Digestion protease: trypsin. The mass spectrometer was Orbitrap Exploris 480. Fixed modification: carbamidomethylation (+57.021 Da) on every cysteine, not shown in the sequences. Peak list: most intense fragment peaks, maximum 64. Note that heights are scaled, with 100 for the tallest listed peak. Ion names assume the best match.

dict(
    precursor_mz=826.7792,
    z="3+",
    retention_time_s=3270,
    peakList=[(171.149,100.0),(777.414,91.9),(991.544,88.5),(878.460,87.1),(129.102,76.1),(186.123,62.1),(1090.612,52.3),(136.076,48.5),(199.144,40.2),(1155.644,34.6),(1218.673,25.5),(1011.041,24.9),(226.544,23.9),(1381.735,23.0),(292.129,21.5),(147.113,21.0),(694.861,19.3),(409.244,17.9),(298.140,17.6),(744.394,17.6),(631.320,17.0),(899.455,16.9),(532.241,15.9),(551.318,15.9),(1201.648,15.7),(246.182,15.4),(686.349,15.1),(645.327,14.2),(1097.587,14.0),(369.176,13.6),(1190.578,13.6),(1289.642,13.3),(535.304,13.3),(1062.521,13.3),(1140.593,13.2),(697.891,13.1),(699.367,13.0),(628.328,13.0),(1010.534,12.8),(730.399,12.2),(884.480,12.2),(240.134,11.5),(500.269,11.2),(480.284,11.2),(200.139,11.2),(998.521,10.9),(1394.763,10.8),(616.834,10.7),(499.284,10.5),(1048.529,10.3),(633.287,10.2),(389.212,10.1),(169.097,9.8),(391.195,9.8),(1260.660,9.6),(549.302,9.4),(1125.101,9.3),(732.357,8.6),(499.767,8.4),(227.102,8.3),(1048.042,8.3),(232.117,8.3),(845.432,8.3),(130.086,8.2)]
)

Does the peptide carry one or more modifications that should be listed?
No.

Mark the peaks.
y1 +K = 147.113; y2 +V = 246.182; y3 +Y = 409.244; y4 +A = 480.284; y5 +A = 551.318; y7 +PE = 777.414; y7(2+) = 389.212; y8 +T = 878.460; y9 +I = 991.544; y10 +V = 1090.612; y11 +Q = 1218.673; y12 +Y = 1381.735; y19(2+) = 1048.042; y21(2+) +GK = 1140.593; b2 +VV = 199.144; b5 +GKD = 499.284; b6 +E = 628.328; b7 +A = 699.367; b9 +GK = 884.480; b10 +N = 998.521; b10(2+) = 499.767; b11 +V = 1097.587; b11(2+) = 549.302; b12 +Y = 1260.660; b13(2+) +Q = 694.861; b14(2+) +V = 744.394; y1-H2O = 129.102; y1-NH3 = 130.086; y11-NH3 = 1201.648; b13-NH3(2+) = 686.349; a2 = 171.149; int(GK) = 186.123; int(PE) = 227.102; int(YQ) = 292.129; int(PEA) = 298.140; int(PEAA) = 369.176; int(VYQ) = 391.195; int(PEAAY) = 532.241; imm Y = 136.076

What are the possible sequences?
1. VVGKDEAGKNVYQVITPEAAYVK, very strong

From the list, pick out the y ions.
y1, y2, y3, y4, y5, y7, y8, y9, y10, y11, y12, y19 and y21.